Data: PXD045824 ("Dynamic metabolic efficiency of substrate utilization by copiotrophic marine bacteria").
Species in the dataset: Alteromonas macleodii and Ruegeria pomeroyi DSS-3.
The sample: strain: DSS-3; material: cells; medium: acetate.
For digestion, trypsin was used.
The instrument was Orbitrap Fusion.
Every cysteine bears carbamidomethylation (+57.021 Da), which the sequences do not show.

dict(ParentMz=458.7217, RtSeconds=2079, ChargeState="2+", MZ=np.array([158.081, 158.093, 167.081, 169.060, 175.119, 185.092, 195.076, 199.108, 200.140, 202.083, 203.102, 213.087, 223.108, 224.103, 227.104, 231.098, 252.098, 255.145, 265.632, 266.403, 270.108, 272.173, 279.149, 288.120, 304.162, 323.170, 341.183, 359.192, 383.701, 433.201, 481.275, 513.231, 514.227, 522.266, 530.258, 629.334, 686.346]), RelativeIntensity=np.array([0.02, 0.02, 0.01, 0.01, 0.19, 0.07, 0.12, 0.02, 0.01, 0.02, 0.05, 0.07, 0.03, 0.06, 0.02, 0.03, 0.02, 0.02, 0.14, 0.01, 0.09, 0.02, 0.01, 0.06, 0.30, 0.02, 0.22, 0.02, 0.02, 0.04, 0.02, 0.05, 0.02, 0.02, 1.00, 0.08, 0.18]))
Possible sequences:
  ETGVPEER, probability 0.99
Theoretical neutral mass: 915.4298 Da
Share of listed intensity explained: 75%
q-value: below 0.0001
Stretches of unproven order: E1-T2
Marked peaks: y1 (175.119), y2 (304.162), y3 (433.201), y4 (530.258), y4++ (265.632), y5 (629.334), y6 (686.346), b2 (231.098), b3 (288.120), y1-NH3 (158.093), y4-NH3 (513.231), b2-H2O (213.087), b3-H2O (270.108), a2 (203.102), PE-CO internal (199.108), PE internal (227.104)